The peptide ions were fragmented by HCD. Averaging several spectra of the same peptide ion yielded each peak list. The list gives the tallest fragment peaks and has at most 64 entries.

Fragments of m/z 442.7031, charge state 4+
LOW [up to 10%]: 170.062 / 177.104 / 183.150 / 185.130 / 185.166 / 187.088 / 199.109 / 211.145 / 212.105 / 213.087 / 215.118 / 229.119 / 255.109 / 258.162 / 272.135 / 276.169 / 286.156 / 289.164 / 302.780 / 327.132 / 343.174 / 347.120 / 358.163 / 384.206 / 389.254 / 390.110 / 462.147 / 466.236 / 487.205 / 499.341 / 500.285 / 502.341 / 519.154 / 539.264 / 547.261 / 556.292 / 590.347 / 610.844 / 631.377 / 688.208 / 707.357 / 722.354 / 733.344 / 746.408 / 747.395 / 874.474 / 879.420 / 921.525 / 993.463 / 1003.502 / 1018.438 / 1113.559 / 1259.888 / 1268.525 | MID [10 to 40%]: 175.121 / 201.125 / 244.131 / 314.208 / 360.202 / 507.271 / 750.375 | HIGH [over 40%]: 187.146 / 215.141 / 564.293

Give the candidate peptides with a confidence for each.
TLVWC[Carbamidomethyl]DNEWGFANR
Conf.: very high, 99%
Also possible: none in contention

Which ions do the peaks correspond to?
* 175.121 = y1
* 187.146 = a2
* 215.141 = b2
* 258.162 = internal VW-CO
* 272.135 = y2-NH3
* 286.156 = internal VW
* 289.164 = y2
* 314.208 = b3
* 343.174 = y3-NH3
* 347.120 = internal WC[Carbamidomethyl]
* 360.202 = y3
* 390.110 = internal C[Carbamidomethyl]DN
* 462.147 = internal WC[Carbamidomethyl]D
* 487.205 = internal NEWG
* 500.285 = b4
* 507.271 = y4
* 519.154 = internal C[Carbamidomethyl]DNE
* 547.261 = y5-NH3
* 564.293 = y5
* 733.344 = y6-NH3
* 750.375 = y6
* 879.420 = y7
* 993.463 = y8
* 1018.438 = b8
* 1268.525 = y10

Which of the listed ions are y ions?
y1, y2, y3, y4, y5, y6, y7, y8 and y10.

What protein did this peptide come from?
D-erythrose-4-phosphate dehydrogenase (epd, P0A9B6), residues 312 to 325.

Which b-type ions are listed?
b2, b3, b4 and b8.